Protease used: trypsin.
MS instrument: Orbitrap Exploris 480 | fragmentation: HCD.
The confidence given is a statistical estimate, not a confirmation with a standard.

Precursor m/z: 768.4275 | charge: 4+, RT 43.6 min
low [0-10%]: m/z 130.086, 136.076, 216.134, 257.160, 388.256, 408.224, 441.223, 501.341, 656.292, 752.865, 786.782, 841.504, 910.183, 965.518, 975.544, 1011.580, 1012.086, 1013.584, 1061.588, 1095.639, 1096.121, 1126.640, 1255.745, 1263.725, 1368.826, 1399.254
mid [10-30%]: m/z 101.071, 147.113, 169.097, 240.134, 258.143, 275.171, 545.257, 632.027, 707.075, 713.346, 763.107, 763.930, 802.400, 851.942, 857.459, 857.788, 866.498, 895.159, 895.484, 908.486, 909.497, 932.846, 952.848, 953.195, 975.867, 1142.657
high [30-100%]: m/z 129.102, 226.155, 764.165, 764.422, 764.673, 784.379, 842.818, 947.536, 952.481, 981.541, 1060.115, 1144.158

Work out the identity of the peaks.
147.113: y1 | 275.171: y2 | 388.256: y3 | 501.341: y4 | 1142.657: y9 | 1255.745: y10 | 1368.826: y11 | 841.504: y14 2+ | 947.536: y16 2+ | 632.027: y16 3+ | 1011.580: y17 2+ | 1060.115: y18 2+ | 707.075: y18 3+ | 1095.639: y19 2+ | 1144.158: y20 2+ | 763.107: y20 3+ | 786.782: y21 3+ | 1263.725: y23 2+ | 842.818: y23 3+ | 866.498: y24 3+ | 909.497: y25 3+ | 981.541: y27 3+ | 216.134: b2 | 545.257: b5 | 713.346: b7 | 784.379: b8 | 441.223: b9 2+ | 952.481: b10 | 752.865: b15 2+ | 802.400: b16 2+ | 851.942: b17 2+ | 908.486: b18 2+ | 857.459: b24 3+ | 895.159: b25 3+ | 932.846: b26 3+ | 975.544: b27 3+ | 129.102: y1-H2O | 130.086: y1-NH3 | 257.160: y2-H2O | 258.143: y2-NH3 | 763.930: p-H2O 4+ | 764.165: p-NH3 4+ | 169.097: int. AP | 226.155: int. PK | 240.134: int. APA | 408.224: int. PAAPA | 101.071: immonium Q | 764.422: p-NH3 4+ 13C | 764.673: p-NH3 4+ 13C2 | 857.788: b24 3+ 13C | 1012.086: y17 2+ 13C

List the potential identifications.
KSEEAPAAPAPKPDDVVLLEQIRDILQK 99%

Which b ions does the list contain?
b2, b5, b7, b8, b9, b10, b15, b16, b17, b18, b24, b25, b26 and b27.

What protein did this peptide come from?
Large-conductance mechanosensitive channel (mscL, B2UQG9), residues 105 to 132.